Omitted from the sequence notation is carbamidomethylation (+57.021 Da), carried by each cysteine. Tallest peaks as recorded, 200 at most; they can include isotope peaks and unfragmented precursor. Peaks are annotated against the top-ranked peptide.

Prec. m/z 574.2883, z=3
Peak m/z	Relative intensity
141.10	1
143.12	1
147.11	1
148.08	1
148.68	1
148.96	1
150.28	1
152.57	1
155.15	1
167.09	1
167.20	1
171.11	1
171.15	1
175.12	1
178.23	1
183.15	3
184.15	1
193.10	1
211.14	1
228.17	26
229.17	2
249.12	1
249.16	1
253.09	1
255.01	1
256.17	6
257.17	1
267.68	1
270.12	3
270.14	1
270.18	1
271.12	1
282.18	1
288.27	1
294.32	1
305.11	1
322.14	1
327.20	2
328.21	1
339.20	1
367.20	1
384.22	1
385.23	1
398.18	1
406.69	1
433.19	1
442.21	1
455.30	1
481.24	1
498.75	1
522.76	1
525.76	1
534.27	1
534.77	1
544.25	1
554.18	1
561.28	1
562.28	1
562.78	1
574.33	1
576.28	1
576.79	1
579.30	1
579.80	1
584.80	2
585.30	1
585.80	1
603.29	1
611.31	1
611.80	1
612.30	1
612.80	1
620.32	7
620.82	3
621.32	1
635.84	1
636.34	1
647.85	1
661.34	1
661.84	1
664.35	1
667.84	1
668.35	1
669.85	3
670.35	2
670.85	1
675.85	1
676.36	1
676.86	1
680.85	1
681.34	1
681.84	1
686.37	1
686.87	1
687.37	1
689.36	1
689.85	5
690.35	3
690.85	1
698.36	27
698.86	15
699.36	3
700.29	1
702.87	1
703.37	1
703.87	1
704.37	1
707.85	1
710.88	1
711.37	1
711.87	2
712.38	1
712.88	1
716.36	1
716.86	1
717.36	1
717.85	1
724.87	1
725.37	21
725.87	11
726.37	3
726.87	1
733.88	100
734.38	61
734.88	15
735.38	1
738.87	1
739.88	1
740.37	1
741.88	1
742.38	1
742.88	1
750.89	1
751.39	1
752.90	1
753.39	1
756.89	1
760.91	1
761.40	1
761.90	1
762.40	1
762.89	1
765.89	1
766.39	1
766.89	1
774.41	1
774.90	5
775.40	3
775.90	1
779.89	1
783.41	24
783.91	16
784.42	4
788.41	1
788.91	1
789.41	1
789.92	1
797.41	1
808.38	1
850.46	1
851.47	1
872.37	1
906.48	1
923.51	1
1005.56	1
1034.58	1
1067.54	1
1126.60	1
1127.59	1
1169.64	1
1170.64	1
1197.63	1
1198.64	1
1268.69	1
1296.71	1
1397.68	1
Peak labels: no assignments
Sequence: unassigned
Precursor neutral mass: 1719.843 Da

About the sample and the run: Species sampled: Plasmodium berghei anka. The sample: strain: ANKA; extract: anti-HA co-immunoprecipitation. The fragment scans are low resolution (about ±0.5 m/z).